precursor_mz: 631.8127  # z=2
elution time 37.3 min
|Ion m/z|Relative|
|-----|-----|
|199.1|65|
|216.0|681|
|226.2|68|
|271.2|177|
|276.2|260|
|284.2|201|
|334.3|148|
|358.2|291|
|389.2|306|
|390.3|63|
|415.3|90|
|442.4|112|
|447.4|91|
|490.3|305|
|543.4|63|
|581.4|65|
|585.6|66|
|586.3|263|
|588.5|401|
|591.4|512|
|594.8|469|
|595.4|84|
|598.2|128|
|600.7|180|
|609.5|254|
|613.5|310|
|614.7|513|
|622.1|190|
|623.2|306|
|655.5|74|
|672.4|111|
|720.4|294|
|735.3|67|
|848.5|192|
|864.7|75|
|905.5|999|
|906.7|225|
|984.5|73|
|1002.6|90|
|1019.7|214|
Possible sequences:
1. [Carbamidomethyl]-WNGQETTLTR, probable, 90%
Monoisotopic mass: 1261.6051 Da | Precursor error: +4.5 ppm | Intensity explained: 47% | Backbone bonds with an ion: 8 of 9 | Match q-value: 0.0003 | Source protein: Fatty acid-binding protein, heart (Fabp3, P11404) | Location: 98-107 | Residues whose order the peaks leave open: T9-R10
Peak identities: 276.2 -> y2; 358.2 -> b2; 389.2 -> y3; 390.3 -> y3+i; 415.3 -> b3; 490.3 -> y4; 543.4 -> b4; 591.4 -> y5; 623.2 -> p-H2O²⁺; 672.4 -> b5; 720.4 -> y6; 848.5 -> y7; 905.5 -> y8; 906.7 -> y8+i; 1019.7 -> y9

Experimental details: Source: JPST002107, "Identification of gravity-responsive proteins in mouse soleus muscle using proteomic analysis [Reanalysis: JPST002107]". organism=Mus musculus. Recorded for this sample: strain: C57BL/6J; material: soleus muscle; treatment: spaceflight. enzyme=trypsin. The experiment used LTQ Orbitrap Elite as its mass spectrometer. Fragments were measured at unit resolution, so match them within 0.5 m/z.